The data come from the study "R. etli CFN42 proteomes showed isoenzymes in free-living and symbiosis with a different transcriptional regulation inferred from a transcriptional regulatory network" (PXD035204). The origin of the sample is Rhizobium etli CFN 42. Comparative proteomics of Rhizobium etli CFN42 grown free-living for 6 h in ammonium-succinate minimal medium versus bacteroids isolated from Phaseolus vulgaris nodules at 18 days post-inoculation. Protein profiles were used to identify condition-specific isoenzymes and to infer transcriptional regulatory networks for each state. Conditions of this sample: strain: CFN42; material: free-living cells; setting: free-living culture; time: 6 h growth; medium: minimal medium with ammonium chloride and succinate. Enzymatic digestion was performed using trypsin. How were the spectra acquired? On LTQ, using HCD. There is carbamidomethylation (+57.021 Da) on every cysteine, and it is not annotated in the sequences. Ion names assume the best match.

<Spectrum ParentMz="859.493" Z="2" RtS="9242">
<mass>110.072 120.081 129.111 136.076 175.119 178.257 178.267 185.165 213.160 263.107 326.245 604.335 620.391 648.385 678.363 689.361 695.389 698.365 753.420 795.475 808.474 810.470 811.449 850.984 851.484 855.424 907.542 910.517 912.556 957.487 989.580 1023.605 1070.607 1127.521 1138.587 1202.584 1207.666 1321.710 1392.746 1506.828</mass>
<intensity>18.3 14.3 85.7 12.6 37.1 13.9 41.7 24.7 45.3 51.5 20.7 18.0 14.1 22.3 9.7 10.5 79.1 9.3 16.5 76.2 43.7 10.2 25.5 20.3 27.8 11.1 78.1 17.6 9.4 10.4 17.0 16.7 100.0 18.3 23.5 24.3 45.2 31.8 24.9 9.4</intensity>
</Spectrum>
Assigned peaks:
- y1, 175.119
- y5, 695.389
- y6, 808.474
- y7, 907.542
- y8, 1070.607
- y9, 1207.666
- y9^2, 604.335
- y10, 1321.710
- y11, 1392.746
- y12^2, 753.420
- b2, 213.160
- b3, 326.245
- b6, 648.385
- b7, 811.449
- b8, 910.517
- b9, 1023.605
- y5-NH3, 678.363
- a2, 185.165
- a6, 620.391
- prec-NH3^2, 850.984
- imm. H, 110.072
- imm. F, 120.081
- imm. Y, 136.076
- prec-NH3^2+i, 851.484
Sequences that fit: {"VLLANHYVIPLFYR": 0.99}
Elemental formula: C85H128N20O18; Share of listed intensity explained: 64%; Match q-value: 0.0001; Taxon: Rhizobium etli